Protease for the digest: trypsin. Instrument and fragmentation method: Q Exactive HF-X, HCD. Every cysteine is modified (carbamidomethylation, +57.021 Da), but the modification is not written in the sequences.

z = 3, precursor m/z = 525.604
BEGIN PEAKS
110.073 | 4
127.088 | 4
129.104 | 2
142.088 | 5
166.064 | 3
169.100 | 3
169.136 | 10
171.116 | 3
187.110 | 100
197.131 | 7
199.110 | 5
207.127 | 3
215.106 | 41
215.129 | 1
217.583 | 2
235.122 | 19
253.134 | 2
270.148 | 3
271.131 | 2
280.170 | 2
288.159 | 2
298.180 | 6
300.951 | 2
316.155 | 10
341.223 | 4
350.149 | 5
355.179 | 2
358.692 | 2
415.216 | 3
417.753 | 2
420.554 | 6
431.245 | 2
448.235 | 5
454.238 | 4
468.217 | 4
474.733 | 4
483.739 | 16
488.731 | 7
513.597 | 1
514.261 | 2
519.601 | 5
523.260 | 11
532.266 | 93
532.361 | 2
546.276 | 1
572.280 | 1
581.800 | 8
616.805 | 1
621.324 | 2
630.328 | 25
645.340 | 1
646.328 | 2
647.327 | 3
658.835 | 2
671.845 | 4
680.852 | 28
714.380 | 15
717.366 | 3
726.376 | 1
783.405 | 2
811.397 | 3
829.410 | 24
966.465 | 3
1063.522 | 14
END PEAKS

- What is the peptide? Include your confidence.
  DVTPVPHN[+0.9840]GCRPPK
Certainty: 99%
Also possible: nothing close

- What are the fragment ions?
  * 187.110 = a2
* 532.266 = y9^2
* 215.106 = b2
* 680.852 = y12^2
* 630.328 = y11^2
* 829.410 = y7
* 235.122 = internal PH
* 483.739 = y8^2
* 714.380 = y6
* 1063.522 = y9
* 169.136 = internal PV-CO
* 316.155 = b3
* 581.800 = y10^2
* 197.131 = internal PV
* 420.554 = y11^3
* 298.180 = internal VTP
* 519.601 = precursor-H2O^3
* 350.149 = internal PHN[+0.9840]
* 199.110 = internal TP
* 341.223 = y3
* 671.845 = y12-H2O^2
* 110.073 = immonium H
* 454.238 = y12^3
* 171.116 = y3^2
* 207.127 = internal PH-CO
* 966.465 = y8
* 129.104 = y1-H2O
* 431.245 = internal PVPH
* 288.159 = a3
* 280.170 = internal VTP-H2O
* 546.276 = internal PVPHN[+0.9840]